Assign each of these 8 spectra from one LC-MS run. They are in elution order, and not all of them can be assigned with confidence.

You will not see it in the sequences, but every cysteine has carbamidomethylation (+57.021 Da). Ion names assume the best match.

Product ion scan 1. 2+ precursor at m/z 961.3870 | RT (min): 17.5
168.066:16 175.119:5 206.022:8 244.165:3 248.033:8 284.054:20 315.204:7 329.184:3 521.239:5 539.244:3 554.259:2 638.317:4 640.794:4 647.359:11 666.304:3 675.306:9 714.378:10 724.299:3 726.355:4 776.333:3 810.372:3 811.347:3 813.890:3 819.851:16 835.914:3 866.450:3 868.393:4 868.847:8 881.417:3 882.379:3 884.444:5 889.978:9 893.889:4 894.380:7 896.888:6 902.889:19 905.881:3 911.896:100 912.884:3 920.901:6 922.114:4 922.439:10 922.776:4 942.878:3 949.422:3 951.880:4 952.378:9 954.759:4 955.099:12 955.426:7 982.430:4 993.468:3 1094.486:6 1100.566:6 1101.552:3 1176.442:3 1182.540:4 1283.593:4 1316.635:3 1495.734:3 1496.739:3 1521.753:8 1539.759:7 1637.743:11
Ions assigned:
175.119: y1 +R
647.359: y6
993.468: y9 +CAD
1094.486: y10 +T
640.794: y11²⁺ +W
724.299: y12²⁺ +S[Phospho]
868.847: y15²⁺ +SSD
539.244: y10-NH3²⁺
675.306: y12-H3PO4²⁺
776.333: y14-H3PO4²⁺
819.851: y15-H3PO4²⁺
868.393: y16-H3PO4²⁺
1176.442: b11-H3PO4
911.896: precursor-H3PO4²⁺
951.880: precursor-H2O²⁺
952.378: precursor-NH3²⁺
Best candidate: SPSSDS[Phospho]WTCADASTGRR with an M+1 precursor - high

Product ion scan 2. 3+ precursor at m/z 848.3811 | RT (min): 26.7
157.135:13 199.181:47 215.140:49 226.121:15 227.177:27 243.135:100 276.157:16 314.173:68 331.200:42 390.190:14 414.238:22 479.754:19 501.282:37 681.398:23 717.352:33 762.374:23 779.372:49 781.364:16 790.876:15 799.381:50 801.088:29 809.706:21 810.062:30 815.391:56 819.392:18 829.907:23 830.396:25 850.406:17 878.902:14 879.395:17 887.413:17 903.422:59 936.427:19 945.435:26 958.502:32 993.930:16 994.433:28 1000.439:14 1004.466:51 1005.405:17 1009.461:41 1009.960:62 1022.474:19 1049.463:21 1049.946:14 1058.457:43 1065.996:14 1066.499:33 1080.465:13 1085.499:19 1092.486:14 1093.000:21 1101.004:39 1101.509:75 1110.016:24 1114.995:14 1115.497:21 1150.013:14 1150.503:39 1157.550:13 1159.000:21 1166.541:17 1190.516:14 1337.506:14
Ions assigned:
331.200: y3 +PSK
779.372: y7
390.190: y7²⁺
850.406: y8 +A
878.902: y17²⁺
936.427: y18²⁺ +D
993.930: y19²⁺ +D
1058.457: y20²⁺ +E
1114.995: y21²⁺ +I
1150.503: y22²⁺ +A
243.135: b2 +LE
314.173: b3 +A
414.238: y4-H3PO4
681.398: y7-H3PO4
829.907: y17-H3PO4²⁺
887.413: y18-H3PO4²⁺
1009.461: y20-H3PO4²⁺
1049.946: y20-NH3²⁺
1065.996: y21-H3PO4²⁺
1101.509: y22-H3PO4²⁺
215.140: a2
815.391: precursor-H3PO4³⁺
994.433: y19²⁺ isotope
1009.960: y20-H3PO4²⁺ isotope
1066.499: y21-H3PO4²⁺ isotope
1115.497: y21²⁺ isotope
Best candidate: LEAIEDDSGRETDSSSAPAVT[Phospho]PSK with an M+1 precursor - high

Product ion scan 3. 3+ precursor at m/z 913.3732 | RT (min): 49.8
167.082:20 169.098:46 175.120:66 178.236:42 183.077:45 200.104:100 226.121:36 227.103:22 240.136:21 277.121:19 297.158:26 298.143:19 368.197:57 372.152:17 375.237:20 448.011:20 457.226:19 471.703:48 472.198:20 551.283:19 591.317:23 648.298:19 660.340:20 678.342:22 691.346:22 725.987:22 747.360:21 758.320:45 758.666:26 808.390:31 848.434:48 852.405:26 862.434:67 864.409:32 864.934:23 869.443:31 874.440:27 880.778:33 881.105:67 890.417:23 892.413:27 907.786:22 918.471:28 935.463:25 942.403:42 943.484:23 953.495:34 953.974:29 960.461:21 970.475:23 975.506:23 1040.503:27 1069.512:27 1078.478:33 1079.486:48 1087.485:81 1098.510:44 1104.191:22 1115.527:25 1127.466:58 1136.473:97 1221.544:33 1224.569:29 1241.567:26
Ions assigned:
175.120: y1 +R
375.237: y3 +TV
591.317: y5 +SE
758.320: y6 +S[Phospho]
942.403: y8 +PS
471.703: y8²⁺
200.104: b2 +AQ
297.158: b3 +P
368.197: b4 +A
691.346: b7 +PPE
918.471: b9 +LN
660.340: y6-H3PO4
747.360: y7-H3PO4
1136.473: y20-H3PO4²⁺
183.077: b2-NH3
551.283: int. PPELN
Best candidate: AQPAPPELNSESEDYS[Phospho]PSS[Phospho]SETVR with an M+1 precursor - very low; or AQPAPPELNSESEDYS[Phospho]PS[Phospho]SSETVR with an M+1 precursor - very low; or AQPAPPELNSESEDY[Phospho]SPSS[Phospho]SETVR with an M+1 precursor - very low; or AQPAPPELNSESEDY[Phospho]SPS[Phospho]SSETVR with an M+1 precursor - very low

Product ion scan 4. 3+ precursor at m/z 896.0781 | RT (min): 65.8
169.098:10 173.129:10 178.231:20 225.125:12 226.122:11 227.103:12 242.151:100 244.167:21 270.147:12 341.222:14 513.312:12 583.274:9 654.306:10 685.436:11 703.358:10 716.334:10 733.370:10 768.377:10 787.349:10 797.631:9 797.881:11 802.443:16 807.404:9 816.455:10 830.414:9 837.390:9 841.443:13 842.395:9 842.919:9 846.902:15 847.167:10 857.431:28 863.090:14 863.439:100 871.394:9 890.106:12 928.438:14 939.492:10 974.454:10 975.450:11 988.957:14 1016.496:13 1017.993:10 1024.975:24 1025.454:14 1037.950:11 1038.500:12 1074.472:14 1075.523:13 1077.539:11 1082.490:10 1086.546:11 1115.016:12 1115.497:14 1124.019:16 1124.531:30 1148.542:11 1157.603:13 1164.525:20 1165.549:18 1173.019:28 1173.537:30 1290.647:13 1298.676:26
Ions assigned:
685.436: y6
1165.549: y10
583.274: y10²⁺
787.349: y13²⁺ +NLT[Phospho]
1173.019: y20²⁺
242.151: b2 +LQ
341.222: b3 +V
1148.542: y10-NH3
1024.975: y18-H3PO4²⁺
1124.019: y20-H3PO4²⁺
1173.537: y21-H3PO4²⁺
225.125: b2-NH3
863.090: precursor-H3PO4³⁺
Best candidate: LQVPTPEEMSNLT[Phospho]PESS[Phospho]PELAKK with an M+1 precursor - low; or LQVPTPEEMSNLT[Phospho]PES[Phospho]SPELAKK with an M+1 precursor - very low

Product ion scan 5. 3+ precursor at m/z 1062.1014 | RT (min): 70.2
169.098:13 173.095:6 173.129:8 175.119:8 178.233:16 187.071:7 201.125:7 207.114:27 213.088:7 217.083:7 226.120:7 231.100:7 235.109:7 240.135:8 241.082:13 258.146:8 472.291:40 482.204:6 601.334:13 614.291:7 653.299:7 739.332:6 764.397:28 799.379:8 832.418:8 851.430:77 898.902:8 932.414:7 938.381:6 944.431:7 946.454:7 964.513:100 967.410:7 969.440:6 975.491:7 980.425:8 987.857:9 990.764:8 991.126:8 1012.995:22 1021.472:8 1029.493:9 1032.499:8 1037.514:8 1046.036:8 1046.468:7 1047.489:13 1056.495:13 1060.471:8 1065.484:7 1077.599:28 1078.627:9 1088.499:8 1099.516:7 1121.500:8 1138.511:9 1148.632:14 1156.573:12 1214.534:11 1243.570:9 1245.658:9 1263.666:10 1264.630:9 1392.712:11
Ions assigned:
175.119: y1 +R
472.291: y4 +PVT
601.334: y5 +E
764.397: y6 +Y
851.430: y7 +S
964.513: y8 +L
1077.599: y9 +I
1148.632: y10 +A
1263.666: y11 +D
1392.712: y12 +E
1088.499: y19²⁺
258.146: b3 +GVT
1245.658: y11-H2O
240.135: b3-H2O
173.129: int. VT-CO
187.071: int. DA
201.125: int. VT
Best candidate: GVTSNTS[Phospho]DS[Phospho]ES[Phospho]SSKGQEDAILSYEPVTR - very low; or GVTSNT[Phospho]S[Phospho]DSESSS[Phospho]KGQEDAILSYEPVTR - very low; or GVTSNT[Phospho]S[Phospho]DSES[Phospho]SSKGQEDAILSYEPVTR - very low; or GVTSNT[Phospho]S[Phospho]DSESS[Phospho]SKGQEDAILSYEPVTR - very low

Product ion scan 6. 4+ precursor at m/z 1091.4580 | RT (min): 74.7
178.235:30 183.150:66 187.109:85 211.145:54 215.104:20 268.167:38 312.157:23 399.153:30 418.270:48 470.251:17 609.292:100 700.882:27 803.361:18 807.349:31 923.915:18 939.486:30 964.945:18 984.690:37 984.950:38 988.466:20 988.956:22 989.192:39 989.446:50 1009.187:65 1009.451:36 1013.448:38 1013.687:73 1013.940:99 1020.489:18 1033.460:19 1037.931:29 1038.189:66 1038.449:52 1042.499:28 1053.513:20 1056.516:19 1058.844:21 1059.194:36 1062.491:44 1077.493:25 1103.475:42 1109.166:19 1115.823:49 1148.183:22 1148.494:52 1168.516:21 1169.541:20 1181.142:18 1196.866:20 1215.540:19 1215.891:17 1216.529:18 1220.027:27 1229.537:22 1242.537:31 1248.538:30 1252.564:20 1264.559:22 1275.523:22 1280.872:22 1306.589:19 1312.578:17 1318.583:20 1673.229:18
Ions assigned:
418.270: y4
1042.499: y9
923.915: y16²⁺
1103.475: y19²⁺ +DED
1037.931: y36⁴⁺
215.104: b2 +DV
312.157: b3 +P
1168.516: y11-H3PO4
1220.027: y21-NH3²⁺
187.109: a2
1038.189: y36⁴⁺ isotope
Best candidate: DVPLGPEDPKEEDGS[Phospho]FDYSDEDNKPLQGS[Phospho]QTS[Phospho]LDGTIK - very low; or DVPLGPEDPKEEDGSFDYS[Phospho]DEDNKPLQGS[Phospho]QTS[Phospho]LDGTIK - very low; or DVPLGPEDPKEEDGS[Phospho]FDYSDEDNKPLQGS[Phospho]QT[Phospho]SLDGTIK - very low; or DVPLGPEDPKEEDGS[Phospho]FDYSDEDNKPLQGSQT[Phospho]S[Phospho]LDGTIK - very low

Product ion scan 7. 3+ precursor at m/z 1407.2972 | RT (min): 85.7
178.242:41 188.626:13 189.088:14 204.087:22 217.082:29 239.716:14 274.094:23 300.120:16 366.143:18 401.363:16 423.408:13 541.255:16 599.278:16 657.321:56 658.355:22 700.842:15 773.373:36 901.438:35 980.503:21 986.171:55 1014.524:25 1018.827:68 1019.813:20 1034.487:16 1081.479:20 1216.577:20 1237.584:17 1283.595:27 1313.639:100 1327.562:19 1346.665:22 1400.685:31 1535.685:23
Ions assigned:
658.355: y6
773.373: y7 +D
901.438: y8 +Q
1014.524: y9 +I
1216.577: y11 +SD
1313.639: y12 +P
657.321: y12²⁺
300.120: int. PSD
Best candidate: QS[Phospho]PDHPTLGASVLHITENGPTEVDYS[Phospho]PSDIQDSSLSHK with an M+1 precursor - very low; or QS[Phospho]PDHPTLGAS[Phospho]VLHITENGPTEVDYSPSDIQDSSLSHK with an M+1 precursor - very low; or QS[Phospho]PDHPTLGASVLHIT[Phospho]ENGPTEVDYSPSDIQDSSLSHK with an M+1 precursor - very low; or QS[Phospho]PDHPTLGASVLHITENGPT[Phospho]EVDYSPSDIQDSSLSHK with an M+1 precursor - very low

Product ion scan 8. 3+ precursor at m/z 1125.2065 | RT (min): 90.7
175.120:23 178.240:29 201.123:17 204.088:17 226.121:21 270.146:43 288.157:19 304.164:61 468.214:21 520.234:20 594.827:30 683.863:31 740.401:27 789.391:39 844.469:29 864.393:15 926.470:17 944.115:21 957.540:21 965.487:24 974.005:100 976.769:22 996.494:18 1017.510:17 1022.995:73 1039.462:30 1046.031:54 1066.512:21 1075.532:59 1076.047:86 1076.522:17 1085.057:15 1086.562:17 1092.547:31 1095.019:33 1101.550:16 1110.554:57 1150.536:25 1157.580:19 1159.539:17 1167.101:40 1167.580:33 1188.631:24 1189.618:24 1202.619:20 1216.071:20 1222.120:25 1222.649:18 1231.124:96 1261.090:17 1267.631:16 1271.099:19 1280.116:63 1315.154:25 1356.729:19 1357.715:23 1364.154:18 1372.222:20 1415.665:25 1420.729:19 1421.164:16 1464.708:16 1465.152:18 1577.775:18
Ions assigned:
175.120: y1 +R
304.164: y2 +E
1039.462: y8
520.234: y8²⁺
1577.775: y13
789.391: y13²⁺
1022.995: y18²⁺
1066.512: y19²⁺ +S
1095.019: y20²⁺ +G
1159.539: y21²⁺ +E
1216.071: y22²⁺ +I
1280.116: y24²⁺ +GA
288.157: b3 +STV
1421.164: b27²⁺
683.863: y12-H3PO4²⁺
740.401: y13-H3PO4²⁺
974.005: y18-H3PO4²⁺
1017.510: y19-H3PO4²⁺
1046.031: y20-H3PO4²⁺
1110.554: y21-H3PO4²⁺
1150.536: y21-H2O²⁺
1167.101: y22-H3PO4²⁺
1202.619: y23-H3PO4²⁺
1231.124: y24-H3PO4²⁺
1271.099: y24-H2O²⁺
1364.154: y26-H3PO4²⁺
270.146: b3-H2O
844.469: b9-H3PO4
957.540: b10-H3PO4
201.123: int. TV
226.121: int. QP
468.214: int. PPSAD
Best candidate: STVFLS[Phospho]VGAIEGSPPSADLPSLQPSRS[Phospho]IDER with an M+1 precursor - low; or STVFLS[Phospho]VGAIEGSPPSADLPSLQPS[Phospho]RSIDER with an M+1 precursor - very low

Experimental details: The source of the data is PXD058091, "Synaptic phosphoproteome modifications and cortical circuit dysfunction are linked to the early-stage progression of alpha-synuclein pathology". The sample material stems from Mus musculus. The sample: strain: C57; material: sensorimotor cortex homogenate; treatment: alpha-synuclein preformed fibrils; time: 3 months post-injection; extract: phosphopeptide enrichment (PolyMAC). Cleavage enzyme: trypsin. Which instrument and fragmentation? Orbitrap Fusion Lumos and HCD.